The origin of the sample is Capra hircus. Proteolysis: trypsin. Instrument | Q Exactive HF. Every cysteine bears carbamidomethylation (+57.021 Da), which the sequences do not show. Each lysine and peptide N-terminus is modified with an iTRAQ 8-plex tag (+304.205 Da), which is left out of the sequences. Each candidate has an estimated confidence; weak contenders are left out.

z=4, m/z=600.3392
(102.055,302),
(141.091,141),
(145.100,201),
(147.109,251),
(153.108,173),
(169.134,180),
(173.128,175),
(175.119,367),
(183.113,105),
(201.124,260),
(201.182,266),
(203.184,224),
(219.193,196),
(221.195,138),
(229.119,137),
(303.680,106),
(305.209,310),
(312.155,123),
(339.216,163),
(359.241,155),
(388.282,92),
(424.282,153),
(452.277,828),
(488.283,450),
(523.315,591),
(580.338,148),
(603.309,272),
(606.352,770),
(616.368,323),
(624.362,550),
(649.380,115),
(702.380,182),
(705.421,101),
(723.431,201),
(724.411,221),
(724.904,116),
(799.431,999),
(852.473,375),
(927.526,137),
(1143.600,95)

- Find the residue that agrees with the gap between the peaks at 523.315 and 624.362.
  The gap is 101.047, which matches threonine (T), residue mass 101.048.

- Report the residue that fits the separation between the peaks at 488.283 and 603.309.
  The observed gap, 115.026, agrees with the residue mass of aspartate (D), 115.027.

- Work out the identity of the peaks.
  102.055 [immonium E]; 173.128 [int. TV-CO]; 175.119 [y1]; 183.113 [int. TV-H2O]; 201.124 [int. TV]; 229.119 [int. VE]; 312.155 [int. PVD]; 359.241 [y3]; 424.282 [a1]; 452.277 [b1]; 488.283 [y4]; 523.315 [b2]; 603.309 [y5]; 606.352 [b3-H2O]; 616.368 [y8²⁺]; 624.362 [b3]; 649.380 [int. TDK]; 702.380 [y6]; 705.421 [b4-H2O]; 723.431 [b4]; 724.411 [y10²⁺]; 799.431 [y7]; 852.473 [b5]

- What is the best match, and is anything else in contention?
  FATVEVTDKPVDEALR (secure, 99%)

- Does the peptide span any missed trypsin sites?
  Zero missed sites.

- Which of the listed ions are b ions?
  b1, b2, b3, b4 and b5.

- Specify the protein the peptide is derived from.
  Heme-binding protein 1 (A0A8C2QR49), residues 56 to 71; number of other genes with the same peptide: 1.